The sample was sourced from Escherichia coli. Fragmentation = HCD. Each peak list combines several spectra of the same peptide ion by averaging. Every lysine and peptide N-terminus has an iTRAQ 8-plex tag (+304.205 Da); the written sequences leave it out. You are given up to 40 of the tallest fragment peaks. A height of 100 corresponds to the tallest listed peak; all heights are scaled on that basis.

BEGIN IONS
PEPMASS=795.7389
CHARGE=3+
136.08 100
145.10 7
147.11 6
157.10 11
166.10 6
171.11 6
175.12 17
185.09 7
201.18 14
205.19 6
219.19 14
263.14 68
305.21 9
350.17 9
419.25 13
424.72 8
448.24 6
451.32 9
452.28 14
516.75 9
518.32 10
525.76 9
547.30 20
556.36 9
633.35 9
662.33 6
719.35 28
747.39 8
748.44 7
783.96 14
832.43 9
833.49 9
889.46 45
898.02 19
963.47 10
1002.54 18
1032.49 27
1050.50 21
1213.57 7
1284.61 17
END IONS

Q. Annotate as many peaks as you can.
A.
175.12,y1+
448.24,y4+
547.30,y5+
662.33,y6+
719.35,y7+
832.43,y8+
889.46,y9+
1002.54,y10+
419.25,b1+
518.32,b2+
633.35,b3+
747.39,b4+
963.47,b6+
1050.50,b7+
1213.57,b8+
1284.61,b9+
1032.49,b7-H2O+
171.11,int AV
136.08,imm(Y)
305.21,intact tag

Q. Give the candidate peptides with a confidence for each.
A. NVDNTDSYAVLGLGDVAMAR
Conf.: 0.99

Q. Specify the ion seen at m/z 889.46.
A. m/z 889.46 is due to y9+, that is, the last 9 residues (GLGDVAMAR), charge 1+.

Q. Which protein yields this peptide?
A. Cellulose synthase operon protein C (bcsC, P37650), residues 379 to 398.

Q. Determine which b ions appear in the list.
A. b1, b2, b3, b4, b6, b7, b8 and b9.